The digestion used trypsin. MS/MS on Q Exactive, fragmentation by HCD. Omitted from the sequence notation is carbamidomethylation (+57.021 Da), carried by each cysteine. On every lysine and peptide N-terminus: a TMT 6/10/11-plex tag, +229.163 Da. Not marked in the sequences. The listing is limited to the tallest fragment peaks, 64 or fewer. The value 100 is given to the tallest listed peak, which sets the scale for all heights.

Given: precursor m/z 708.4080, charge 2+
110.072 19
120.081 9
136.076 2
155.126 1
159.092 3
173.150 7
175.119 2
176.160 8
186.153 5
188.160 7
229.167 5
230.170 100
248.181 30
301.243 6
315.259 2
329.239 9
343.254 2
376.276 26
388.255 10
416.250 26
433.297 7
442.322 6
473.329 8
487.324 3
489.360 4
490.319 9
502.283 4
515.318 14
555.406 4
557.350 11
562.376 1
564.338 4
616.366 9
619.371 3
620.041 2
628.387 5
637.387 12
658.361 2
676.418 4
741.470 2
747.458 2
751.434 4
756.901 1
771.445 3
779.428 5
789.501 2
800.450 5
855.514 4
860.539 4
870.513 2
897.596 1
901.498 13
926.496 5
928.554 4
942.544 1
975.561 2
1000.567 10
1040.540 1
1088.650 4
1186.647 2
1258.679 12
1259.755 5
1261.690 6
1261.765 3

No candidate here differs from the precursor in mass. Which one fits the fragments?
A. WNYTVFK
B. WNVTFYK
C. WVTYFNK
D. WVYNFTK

C, peptide WVTYFNK. Count of matched b and y ions: 4 for A, 4 for B, 12 for C and 6 for D.

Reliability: high, 99%
Explained peaks: 376.276 y1, 490.319 y2, 637.387 y3, 800.450 y4, 901.498 y5, 1000.567 y6, 416.250 b1, 515.318 b2, 616.366 b3, 779.428 b4, 926.496 b5, 1040.540 b6, 388.255 a1, 487.324 a2, 751.434 a4, 120.081 immonium F, 136.076 immonium Y, 159.092 immonium W, 230.170 intact tag